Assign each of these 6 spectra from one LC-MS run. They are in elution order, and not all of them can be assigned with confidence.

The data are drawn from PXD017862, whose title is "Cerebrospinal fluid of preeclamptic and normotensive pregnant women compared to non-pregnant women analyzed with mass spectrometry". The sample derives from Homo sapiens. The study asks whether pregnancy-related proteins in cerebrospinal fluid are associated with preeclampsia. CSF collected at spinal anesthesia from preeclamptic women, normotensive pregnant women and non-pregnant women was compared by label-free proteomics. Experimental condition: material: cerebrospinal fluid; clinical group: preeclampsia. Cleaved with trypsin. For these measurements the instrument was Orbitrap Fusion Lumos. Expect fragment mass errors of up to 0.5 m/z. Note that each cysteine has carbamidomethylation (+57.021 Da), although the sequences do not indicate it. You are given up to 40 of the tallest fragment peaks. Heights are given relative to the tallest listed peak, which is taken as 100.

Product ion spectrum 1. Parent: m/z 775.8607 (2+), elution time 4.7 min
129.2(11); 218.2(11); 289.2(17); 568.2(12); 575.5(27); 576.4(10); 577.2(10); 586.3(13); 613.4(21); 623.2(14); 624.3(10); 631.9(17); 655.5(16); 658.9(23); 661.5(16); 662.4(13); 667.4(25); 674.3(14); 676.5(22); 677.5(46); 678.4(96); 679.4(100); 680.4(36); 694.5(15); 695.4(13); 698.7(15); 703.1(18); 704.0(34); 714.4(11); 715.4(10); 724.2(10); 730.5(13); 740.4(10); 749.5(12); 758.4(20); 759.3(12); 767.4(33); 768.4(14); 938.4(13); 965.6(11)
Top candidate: GSCGSHHNTPNLAAK (99%)
Matched intensity: 22%
Neutral mass: 1549.707 Da
Labelled peaks: 129.2 = y1-H2O; 218.2 = y2; 289.2 = y3; 568.2 = b6-H2O; 575.5 = b11^2; 586.3 = b6; 613.4 = y6; 704.0 = y13^2; 714.4 = y7; 938.4 = b9; 965.6 = y9

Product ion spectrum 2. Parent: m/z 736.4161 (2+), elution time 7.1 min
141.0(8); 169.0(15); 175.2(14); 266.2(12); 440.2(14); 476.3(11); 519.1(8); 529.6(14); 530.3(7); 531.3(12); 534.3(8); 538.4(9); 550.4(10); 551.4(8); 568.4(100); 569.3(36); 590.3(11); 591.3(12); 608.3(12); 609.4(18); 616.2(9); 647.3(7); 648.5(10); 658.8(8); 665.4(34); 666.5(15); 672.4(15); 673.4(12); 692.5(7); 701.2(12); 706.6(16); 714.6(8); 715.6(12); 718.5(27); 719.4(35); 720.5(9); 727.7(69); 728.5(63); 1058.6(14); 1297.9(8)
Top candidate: ALLVHGGHRPSTAR (99%)
Matched intensity: 23%
Neutral mass: 1470.818 Da
Labelled peaks: 175.2 = y1; 531.3 = y5; 534.3 = b5; 538.4 = y10^2; 591.3 = b6; 648.5 = b7; 701.2 = y13^2; 727.7 = p-H2O^2; 1058.6 = y10-NH3; 1297.9 = b13

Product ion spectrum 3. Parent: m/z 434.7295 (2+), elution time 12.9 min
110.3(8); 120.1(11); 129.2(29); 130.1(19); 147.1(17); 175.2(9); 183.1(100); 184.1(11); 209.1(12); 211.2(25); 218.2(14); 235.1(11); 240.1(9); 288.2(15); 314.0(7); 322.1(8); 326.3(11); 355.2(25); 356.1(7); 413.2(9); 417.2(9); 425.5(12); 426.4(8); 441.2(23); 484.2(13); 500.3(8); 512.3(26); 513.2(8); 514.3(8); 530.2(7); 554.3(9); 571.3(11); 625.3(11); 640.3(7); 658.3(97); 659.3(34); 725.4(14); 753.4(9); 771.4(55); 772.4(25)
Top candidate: EAIAEHAK (99%)
Matched intensity: 29%
Neutral mass: 867.444 Da
Labelled peaks: 110.3 = imm H; 129.2 = y1-H2O; 147.1 = y1; 183.1 = b2-H2O; 218.2 = y2; 314.0 = b3; 355.2 = y3; 356.1 = y3 iso1; 484.2 = y4

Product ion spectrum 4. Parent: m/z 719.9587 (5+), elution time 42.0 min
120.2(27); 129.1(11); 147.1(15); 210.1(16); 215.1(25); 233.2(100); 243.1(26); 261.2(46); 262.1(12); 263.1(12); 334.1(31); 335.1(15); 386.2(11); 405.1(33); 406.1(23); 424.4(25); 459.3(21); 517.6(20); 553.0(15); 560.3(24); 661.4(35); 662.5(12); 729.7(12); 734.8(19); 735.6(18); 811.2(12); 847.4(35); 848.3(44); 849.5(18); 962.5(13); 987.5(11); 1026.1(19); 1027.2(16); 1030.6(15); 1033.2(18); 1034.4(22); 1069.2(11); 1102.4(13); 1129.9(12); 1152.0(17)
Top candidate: TLCLSTPSSSTVKHSTSSIGSMLAQADKLPM[+15.9949]TDK (45%); TLCLSTPSSSTVKHSTSSIGSM[+15.9949]LAQADKLPMTDK (10%); anything else (45%)
Neutral mass: 3594.757 Da
Labelled peaks for the first candidate: 129.1 = y1-H2O; 147.1 = y1; 215.1 = b2; 517.6 = y9^2 or b10^2; 848.3 = y7; 849.5 = y7 iso1; 1034.4 = y9 or b10

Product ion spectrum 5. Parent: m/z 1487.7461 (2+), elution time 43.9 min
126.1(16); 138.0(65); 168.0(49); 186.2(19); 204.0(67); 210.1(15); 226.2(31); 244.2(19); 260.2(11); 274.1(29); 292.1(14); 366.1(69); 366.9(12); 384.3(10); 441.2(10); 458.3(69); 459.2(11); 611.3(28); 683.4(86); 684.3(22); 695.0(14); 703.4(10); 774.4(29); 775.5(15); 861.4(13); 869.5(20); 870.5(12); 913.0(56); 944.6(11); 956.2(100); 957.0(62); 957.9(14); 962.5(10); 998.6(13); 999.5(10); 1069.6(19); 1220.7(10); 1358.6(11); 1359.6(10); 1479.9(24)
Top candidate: KPQSAVYSTGSNGILLCEAEGEPQPTIK (98%)
Matched intensity: 41%
Neutral mass: 2973.478 Da
Labelled peaks: 226.2 = b2; 260.2 = y2; 441.2 = b4; 458.3 = y4; 459.2 = y4 iso1; 611.3 = b6; 683.4 = y6; 684.3 = y6 iso1; 774.4 = b7; 775.5 = b7 iso1; 861.4 = b8; 869.5 = y8; 870.5 = y8 iso1; 944.6 = b9-H2O; 962.5 = b9; 998.6 = y9; 999.5 = y9 iso1; 1069.6 = y10; 1220.7 = b12; 1358.6 = y12; 1359.6 = y12 iso1

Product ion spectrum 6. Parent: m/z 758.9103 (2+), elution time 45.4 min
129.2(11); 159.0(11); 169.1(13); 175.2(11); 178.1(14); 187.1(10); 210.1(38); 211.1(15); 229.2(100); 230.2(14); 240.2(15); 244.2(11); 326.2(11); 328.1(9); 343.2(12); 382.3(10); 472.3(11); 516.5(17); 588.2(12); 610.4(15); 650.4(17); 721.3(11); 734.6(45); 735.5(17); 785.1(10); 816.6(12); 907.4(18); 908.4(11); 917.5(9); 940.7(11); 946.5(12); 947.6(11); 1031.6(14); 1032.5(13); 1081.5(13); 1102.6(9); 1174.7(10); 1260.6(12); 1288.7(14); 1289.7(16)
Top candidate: VSAPSGTGHLPGLNPL (90%)
Matched intensity: 39%
Neutral mass: 1515.806 Da
Labelled peaks: 159.0 = a2; 169.1 = b2-H2O; 187.1 = b2; 229.2 = y2; 240.2 = b3-H2O; 326.2 = y3-NH3; 343.2 = y3; 610.4 = y6; 907.4 = b10; 908.4 = b10 iso1; 917.5 = y9; 1174.7 = b13; 1288.7 = b14